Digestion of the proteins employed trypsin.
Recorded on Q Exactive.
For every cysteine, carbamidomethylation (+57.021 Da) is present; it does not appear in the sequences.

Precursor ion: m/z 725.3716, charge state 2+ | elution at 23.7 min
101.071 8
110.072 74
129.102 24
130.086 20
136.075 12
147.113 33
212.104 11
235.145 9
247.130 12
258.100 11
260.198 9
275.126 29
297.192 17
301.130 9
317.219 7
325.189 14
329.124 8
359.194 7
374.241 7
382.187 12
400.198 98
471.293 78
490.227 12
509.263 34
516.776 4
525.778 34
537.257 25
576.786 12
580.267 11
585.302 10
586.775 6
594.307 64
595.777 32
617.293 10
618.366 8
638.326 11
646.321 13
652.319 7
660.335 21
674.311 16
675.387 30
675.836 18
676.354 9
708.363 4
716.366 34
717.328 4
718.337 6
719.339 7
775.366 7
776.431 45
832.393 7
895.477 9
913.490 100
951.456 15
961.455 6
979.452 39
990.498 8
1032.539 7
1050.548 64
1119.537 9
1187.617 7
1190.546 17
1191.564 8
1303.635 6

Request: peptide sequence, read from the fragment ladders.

The precursor has m/z 725.3716 and charge 2+, which gives a neutral mass of 1448.729 Da.

y fragments, read from the C-terminus, starting with one water and one proton (19.018):
y1 147.113: +128.095 = K
y2 260.198: +113.085 = L/I
y3 317.219: +57.021 = G
y4 374.241: +57.022 = G
y5 471.293: +97.052 = P
y6 618.366: +147.073 = F
y7 675.387: +57.021 = G
y8 776.431: +101.044 = T
y9 913.490: +137.059 = H
y10 1050.548: +137.058 = H
y11 1187.617: +137.069 = H
Delta mass, final y ion to intact peptide (MH+): 262.12 = a gap consistent with V + Y

b ions read from the N-terminal end; the starting point is a proton (1.007):
b? 400.198: +399.191 = a gap of unknown composition
b? 537.257: +137.059 = H
b? 674.311: +137.054 = H
b? 775.366: +101.055 = T
b? 832.393: +57.027 = G
b? 979.452: +147.059 = F
b? 1190.546: +211.094 = a gap consistent with N + P
b? 1303.635: +113.089 = L/I
Going from the last b ion to the whole peptide (MH+ minus water): 128.09 = K

That gives [gap 262.12]HHHTGFPGGLK; these steps do not settle the rest. L is written for L/I.

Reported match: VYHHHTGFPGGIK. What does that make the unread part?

262.12 Da is VY, whose residues add up to 262.132.
The whole peptide comes to 1448.731 Da, against 1448.729 measured.

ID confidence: confident
Annotation: 913.490: y9, 400.198: b3, 471.293: y5, 110.072: imm(H), 594.307: y11++, 1050.548: y10, 776.431: y8, 979.452: b8, 716.366: precursor-H2O++, 525.778: y10++, 509.263: a4, 147.113: y1, 595.777: b11++, 675.387: y7, 275.126: int HH, 537.257: b4, 129.102: y1-H2O, 130.086: y1-NH3, 675.836: y12++, 1190.546: b11, 674.311: b5, 951.456: a8, 325.189: int PGGI, 646.321: a5, 490.227: b8++, 247.130: int HH-CO, 382.187: b3-H2O, 136.075: imm(Y), 212.104: int PGG, 585.302: y11-H2O++, 260.198: y2, 301.130: int YH, 895.477: y9-H2O, 235.145: a2, 618.366: y6, 317.219: y3, 652.319: b12++, 832.393: b7, 1032.539: y10-H2O, 374.241: y4, 775.366: b6, 1187.617: y11, 586.775: b11-H2O++, 961.455: b8-H2O, 1303.635: b12, 516.776: y10-H2O++